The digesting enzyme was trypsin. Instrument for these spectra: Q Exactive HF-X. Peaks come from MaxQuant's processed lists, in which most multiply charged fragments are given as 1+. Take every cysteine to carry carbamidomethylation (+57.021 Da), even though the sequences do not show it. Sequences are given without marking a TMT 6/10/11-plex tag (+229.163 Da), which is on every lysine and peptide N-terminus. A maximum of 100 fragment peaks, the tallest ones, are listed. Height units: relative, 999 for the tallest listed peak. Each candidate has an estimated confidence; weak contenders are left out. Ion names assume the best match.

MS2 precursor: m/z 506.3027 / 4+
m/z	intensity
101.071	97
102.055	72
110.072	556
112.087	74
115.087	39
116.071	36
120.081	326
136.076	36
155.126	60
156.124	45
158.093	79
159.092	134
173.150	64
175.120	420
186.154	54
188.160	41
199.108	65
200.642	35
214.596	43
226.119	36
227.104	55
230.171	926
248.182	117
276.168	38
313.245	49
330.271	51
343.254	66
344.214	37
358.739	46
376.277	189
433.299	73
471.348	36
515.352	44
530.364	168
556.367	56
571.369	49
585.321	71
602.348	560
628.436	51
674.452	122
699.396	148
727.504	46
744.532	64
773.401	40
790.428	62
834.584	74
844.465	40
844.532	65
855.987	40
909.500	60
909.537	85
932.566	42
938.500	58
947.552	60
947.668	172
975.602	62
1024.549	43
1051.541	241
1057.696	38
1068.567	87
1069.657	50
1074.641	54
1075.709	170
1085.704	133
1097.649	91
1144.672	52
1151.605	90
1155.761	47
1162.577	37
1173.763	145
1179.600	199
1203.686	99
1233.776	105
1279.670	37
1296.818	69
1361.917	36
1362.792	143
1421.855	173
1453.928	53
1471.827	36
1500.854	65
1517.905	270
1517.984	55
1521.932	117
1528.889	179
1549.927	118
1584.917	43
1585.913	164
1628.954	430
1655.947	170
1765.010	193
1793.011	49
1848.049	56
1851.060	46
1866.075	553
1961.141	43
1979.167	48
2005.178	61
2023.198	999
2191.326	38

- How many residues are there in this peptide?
  13 residues long.

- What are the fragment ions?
  y1 +R 175.120, y4 +VLK 744.532, y7 +NQV 1085.704, b3 +RTN[Deamidated] 602.348, b5 +ST 790.428, b7 +FN 1051.541, b8 +Q 1179.600, y1-NH3 158.093, y2-NH3 515.352, y3-NH3 628.436, y4-NH3 727.504, b3-NH3 585.321, b5-NH3 773.401, b8-NH3 1162.577, a8 1151.605, imm. Q 101.071, imm. R-NH3 112.087, imm. F 120.081, cleaved tag 230.171

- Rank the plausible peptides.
  RTN[Deamidated]STFNQVVLKR [firm]

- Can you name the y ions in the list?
  y1, y4 and y7.

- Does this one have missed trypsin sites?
  No cut occurred after R1 and K12, so the count is 2.

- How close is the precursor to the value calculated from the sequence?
  Computed m/z 506.3020, giving +1.5 ppm error.

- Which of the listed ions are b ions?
  b3, b5, b7 and b8.